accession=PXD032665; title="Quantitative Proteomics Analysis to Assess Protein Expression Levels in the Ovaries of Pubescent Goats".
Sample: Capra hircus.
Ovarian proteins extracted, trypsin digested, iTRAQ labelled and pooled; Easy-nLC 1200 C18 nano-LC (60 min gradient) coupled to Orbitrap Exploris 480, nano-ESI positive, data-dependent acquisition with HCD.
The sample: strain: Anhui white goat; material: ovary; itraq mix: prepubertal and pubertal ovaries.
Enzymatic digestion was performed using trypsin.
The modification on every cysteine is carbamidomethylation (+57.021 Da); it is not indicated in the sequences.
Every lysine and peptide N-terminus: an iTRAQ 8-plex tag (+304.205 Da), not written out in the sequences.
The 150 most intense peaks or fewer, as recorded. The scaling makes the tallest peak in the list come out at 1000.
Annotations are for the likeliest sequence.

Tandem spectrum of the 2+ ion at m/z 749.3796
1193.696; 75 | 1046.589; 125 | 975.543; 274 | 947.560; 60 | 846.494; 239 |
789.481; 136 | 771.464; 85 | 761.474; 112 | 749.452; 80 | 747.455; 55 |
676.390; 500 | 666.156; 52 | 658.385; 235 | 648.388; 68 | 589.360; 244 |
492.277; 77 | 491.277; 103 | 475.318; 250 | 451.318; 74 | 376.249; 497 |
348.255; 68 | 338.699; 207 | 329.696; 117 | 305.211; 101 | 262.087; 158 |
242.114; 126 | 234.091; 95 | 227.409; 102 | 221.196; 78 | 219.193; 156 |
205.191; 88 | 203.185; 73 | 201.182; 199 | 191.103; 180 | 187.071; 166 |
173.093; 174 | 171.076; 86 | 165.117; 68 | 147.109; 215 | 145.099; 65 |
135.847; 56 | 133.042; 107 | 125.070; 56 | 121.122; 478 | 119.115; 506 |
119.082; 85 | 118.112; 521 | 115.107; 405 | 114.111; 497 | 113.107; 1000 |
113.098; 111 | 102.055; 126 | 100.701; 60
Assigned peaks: y2 +TA at 191.10; b1 +A at 376.25; b2 +V at 475.32; b3 +N at 589.36; b4 +S at 676.39; b5 +L at 789.48; b6 +G at 846.49; b7 +E at 975.54; b8 +A at 1046.59; y2-H2O at 173.09; b4-H2O at 658.39; b5-H2O at 771.46; a1 at 348.26; int(GE) at 187.07; int(TC-CO) at 234.09; int(TC) at 262.09; E immonium at 102.06; C(cam) immonium at 133.04; intact tag at 305.21; reporter at 113.11; reporter at 114.11; reporter at 115.11; reporter at 118.11; reporter at 119.12; reporter at 121.12
Top candidate: AVNSLGEATCTA
Reliability: secure, 99%
Mods: only the fixed ones
Molecular formula: C54[13C]7H104N17[15N]O23S
Calculated mass: 1496.7448 Da
Precursor error: -0.1 ppm
Explained intensity: 73%
Bond coverage: 9 of 11
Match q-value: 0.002
Observed mass: 1496.745 Da
Residues whose order the peaks leave open: T9-C10, T11-A12